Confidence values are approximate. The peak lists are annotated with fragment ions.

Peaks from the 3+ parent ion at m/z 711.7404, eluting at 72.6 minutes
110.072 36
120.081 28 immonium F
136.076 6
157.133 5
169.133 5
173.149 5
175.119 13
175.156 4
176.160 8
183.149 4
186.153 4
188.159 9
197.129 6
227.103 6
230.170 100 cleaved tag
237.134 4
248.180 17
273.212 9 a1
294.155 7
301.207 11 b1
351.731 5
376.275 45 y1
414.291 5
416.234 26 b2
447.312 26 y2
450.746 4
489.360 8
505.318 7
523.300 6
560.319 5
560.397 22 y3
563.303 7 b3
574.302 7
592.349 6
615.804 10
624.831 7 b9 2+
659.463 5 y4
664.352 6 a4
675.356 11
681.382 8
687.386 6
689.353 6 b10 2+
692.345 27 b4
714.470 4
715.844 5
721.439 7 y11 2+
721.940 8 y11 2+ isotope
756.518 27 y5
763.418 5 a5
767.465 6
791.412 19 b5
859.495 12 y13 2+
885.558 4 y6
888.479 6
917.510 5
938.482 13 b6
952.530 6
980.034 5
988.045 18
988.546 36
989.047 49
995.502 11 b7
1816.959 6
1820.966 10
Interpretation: (tmt)-ADFEVFGPREPVLAK(tmt), secure, 99%
Chemical formula: C94[13C]8H159N21[15N]2O26
Precursor mass error: -2.0 ppm
Backbone bonds with an ion: 13 of 14
Protein: Ig-like domain-containing protein (LOC100061707, A0A3Q2GX00)
Position in protein: 35-49
Species: Equus caballus
Precursor neutral mass: 2132.199 Da
Order not fixed by the main ion series: P8-R9

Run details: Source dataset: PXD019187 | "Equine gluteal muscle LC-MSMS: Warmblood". The sample is from Equus caballus. Sample details: strain: Warmblood; material: gluteus medius muscle; mixed groups: myofibrillar myopathy and control horses in one TMT10 set; extract: RIPA buffer protein extract, tryptic peptides. The digesting enzyme was trypsin. Acquired on Q Exactive HF.